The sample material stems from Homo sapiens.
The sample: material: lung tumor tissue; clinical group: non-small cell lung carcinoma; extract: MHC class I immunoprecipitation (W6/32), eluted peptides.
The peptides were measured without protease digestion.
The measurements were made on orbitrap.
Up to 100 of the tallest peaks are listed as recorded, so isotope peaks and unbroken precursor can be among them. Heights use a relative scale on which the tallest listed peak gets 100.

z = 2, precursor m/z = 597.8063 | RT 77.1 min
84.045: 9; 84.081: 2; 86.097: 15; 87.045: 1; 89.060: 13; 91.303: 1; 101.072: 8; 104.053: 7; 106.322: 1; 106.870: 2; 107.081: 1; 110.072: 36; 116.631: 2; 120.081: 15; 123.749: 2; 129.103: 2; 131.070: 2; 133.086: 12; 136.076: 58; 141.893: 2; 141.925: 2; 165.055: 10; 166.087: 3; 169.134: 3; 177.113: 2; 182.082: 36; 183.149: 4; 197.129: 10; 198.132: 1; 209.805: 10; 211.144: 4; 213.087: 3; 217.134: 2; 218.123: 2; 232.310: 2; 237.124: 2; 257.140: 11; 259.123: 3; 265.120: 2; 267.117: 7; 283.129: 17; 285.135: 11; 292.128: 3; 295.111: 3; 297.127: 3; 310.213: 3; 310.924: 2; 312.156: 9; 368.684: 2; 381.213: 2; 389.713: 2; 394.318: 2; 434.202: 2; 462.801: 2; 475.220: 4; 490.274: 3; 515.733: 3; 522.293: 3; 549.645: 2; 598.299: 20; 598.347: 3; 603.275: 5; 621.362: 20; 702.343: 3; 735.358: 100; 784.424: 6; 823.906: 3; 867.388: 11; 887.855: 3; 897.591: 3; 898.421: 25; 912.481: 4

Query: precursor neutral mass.
Take the m/z, subtract 1.00728, multiply what remains by 2, and you get 1193.598 Da.

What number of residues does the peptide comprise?
Residue count: 10.

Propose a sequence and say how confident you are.
VPIPDVYQTY
How sure: 99%
Other possibilities: none

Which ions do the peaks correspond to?
immonium Q-NH3	84.05
immonium L/I	86.10
immonium Q	101.07
immonium Y	136.08
a2	169.13
y1	182.08
b2	197.13
b2+i	198.13
y2-H2O	265.12
y2	283.13
b3	310.21
int. PDV	312.16
int. PDVY	475.22
b5	522.29
int. PDVYQ	603.28
b6	621.36
b7	784.42
y7-H2O	867.39
b8	912.48

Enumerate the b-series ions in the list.
b2, b3, b5, b6, b7 and b8.

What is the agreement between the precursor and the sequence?
The theoretical m/z is 597.8057, which gives an error of +1.0 ppm.

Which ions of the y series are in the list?
y1 and y2.

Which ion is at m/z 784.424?
At m/z 784.424: b7, corresponding to the first 7 residues (VPIPDVY), charge 1+.